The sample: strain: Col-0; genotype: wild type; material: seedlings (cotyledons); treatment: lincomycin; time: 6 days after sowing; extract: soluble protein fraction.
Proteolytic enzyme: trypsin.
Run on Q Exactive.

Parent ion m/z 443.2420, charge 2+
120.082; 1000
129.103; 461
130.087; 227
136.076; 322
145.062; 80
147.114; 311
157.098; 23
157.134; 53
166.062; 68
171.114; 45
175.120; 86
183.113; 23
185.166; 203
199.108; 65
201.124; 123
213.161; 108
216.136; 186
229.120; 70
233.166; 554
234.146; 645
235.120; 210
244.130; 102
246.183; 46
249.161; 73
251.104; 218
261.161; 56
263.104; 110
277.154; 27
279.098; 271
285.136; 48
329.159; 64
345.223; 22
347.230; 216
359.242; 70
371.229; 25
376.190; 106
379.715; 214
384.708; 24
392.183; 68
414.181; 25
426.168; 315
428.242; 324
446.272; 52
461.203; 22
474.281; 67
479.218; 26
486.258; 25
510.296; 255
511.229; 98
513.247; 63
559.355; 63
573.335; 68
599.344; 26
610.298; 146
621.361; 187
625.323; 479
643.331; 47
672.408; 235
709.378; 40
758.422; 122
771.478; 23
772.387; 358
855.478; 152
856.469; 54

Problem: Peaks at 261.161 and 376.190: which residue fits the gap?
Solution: The gap is 115.029, which matches aspartate (D), residue mass 115.027.

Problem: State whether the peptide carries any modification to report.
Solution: None to report.

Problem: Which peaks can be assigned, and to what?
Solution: 147.114 y1; 234.146 y2; 347.230 y3; 510.296 y4; 625.323 y5; 772.387 y6; 261.161 b2; 376.190 b3; 129.103 y1-H2O; 130.087 y1-NH3; 216.136 y2-H2O; 233.166 a2; 183.113 internal IS-H2O; 201.124 internal IS; 249.161 internal YI-CO; 251.104 internal DY-CO; 263.104 internal FD; 277.154 internal YI; 279.098 internal DY; 392.183 internal DYI; 426.168 internal FDY; 479.218 internal DYIS; 120.082 immonium F; 136.076 immonium Y

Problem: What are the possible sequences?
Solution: LFDYISK - near certain, 99%

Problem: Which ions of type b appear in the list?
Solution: b2 and b3.

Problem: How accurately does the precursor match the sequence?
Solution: Compared with the calculated m/z (443.2395), the error amounts to +5.7 ppm.

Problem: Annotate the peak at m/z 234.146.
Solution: What appears at m/z 234.146 is y2, namely the last 2 residues (SK), charge 1+.

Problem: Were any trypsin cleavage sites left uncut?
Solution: None were missed.